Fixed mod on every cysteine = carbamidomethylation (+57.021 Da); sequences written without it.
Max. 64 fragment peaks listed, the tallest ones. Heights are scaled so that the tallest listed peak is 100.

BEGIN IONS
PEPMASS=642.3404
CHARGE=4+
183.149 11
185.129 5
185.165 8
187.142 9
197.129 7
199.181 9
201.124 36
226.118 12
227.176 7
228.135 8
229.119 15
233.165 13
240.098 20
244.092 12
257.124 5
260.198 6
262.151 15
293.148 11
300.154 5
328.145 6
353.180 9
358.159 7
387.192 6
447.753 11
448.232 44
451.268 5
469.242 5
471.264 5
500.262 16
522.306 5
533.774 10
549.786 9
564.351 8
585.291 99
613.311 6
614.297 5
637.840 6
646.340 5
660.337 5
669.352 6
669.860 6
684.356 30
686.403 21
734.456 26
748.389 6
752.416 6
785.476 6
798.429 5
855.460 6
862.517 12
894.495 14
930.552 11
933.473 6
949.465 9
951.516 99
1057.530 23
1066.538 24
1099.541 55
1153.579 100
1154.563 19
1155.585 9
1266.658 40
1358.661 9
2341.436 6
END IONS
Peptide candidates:
1) QQLFNKLEDLAISDGPLVHWSR (0.99)
Calculated monoisotopic mass: 2565.3340 Da; Precursor mass error: -0.6 ppm; Backbone bonds with an ion: 11 of 21; Source protein: Alpha-2 macroglobulin-like protein (a2m2e, B8QSI4); Location: 1144-1165; Residues the ladder does not order: L3-L10, P16-L17, S21-R22
Annotation:
| m/z | ion |
|---|---|
| 262.15 | y2+ |
| 448.23 | y3+ |
| 585.29 | y4+ |
| 293.15 | y4++ |
| 684.36 | y5+ |
| 894.50 | y7+ |
| 447.75 | y7++ |
| 951.52 | y8+ |
| 1066.54 | y9+ |
| 533.77 | y9++ |
| 1153.58 | y10+ |
| 1266.66 | y11+ |
| 669.35 | y12++ |
| 257.12 | b2+ |
| 660.34 | y12-H2O++ |
| 240.10 | b2-NH3+ |
| 353.18 | b3-NH3+ |
| 613.31 | b5-H2O+ |
| 614.30 | b5-NH3+ |
| 855.46 | b7-NH3+ |
| 1099.54 | b9-NH3+ |
| 549.79 | b9-H2O++ |
| 933.47 | b17-NH3++ |
| 637.84 | prec-H2O++++ |
| 185.13 | internal LA |
| 201.12 | internal IS |
| 229.12 | internal DL |
| 300.15 | internal DLA |
| 358.16 | internal LED |

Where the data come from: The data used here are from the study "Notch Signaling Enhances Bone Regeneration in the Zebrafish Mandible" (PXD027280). Biological source: Danio rerio. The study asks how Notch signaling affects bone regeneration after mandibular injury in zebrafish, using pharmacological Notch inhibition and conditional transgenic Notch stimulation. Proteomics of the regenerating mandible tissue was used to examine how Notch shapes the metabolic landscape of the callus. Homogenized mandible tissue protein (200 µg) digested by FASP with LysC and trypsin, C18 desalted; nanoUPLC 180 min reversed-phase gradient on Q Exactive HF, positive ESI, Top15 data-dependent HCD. Sample details: material: regenerating mandible tissue. Digestion enzyme: trypsin. The instrument in this experiment was Q Exactive HF. Fragment m/z values are singly charged equivalents where a charge could be assigned, and as recorded otherwise.